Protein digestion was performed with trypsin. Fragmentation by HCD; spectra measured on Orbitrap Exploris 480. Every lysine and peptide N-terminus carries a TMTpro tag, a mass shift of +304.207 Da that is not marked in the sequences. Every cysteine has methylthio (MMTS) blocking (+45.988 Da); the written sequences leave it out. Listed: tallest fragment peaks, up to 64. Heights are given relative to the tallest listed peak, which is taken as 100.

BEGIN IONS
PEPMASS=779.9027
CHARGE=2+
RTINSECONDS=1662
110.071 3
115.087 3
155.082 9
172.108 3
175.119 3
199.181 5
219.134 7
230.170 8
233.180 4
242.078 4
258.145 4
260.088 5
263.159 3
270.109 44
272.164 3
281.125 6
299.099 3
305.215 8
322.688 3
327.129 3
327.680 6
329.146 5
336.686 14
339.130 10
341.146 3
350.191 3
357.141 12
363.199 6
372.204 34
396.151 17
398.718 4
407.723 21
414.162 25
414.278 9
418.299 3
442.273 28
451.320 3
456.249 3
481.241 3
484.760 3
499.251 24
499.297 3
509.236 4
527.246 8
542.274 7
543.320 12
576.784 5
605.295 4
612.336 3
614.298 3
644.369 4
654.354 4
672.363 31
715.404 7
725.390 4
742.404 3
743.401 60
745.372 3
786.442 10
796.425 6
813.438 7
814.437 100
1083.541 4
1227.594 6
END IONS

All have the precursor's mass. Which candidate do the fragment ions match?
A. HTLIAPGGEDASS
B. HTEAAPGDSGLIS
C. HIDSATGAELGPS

B, which is HTEAAPGDSGLIS.

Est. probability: 99%
What each peak is: immonium H (110.071); internal PG (155.082); y2 (219.134); internal GDS-H2O (242.078); internal SGL (258.145); internal GDS (260.088); internal PGD (270.109); intact tag (305.215); internal APGD (341.146); internal PGDS (357.141); internal PGDSG (414.162); a1 (414.278); b1 (442.273); b6²⁺ (456.249); b7²⁺ (484.760); internal PGDSGL (527.246); b8²⁺ (542.274); b2 (543.320); b9-H2O²⁺ (576.784); b10-H2O²⁺ (605.295); b10²⁺ (614.298); a3 (644.369); b3-H2O (654.354); b3 (672.363); a4 (715.404); b4-H2O (725.390); b4 (743.401); y8 (745.372); a5 (786.442); b5-H2O (796.425); b5 (814.437); b8 (1083.541); b10 (1227.594)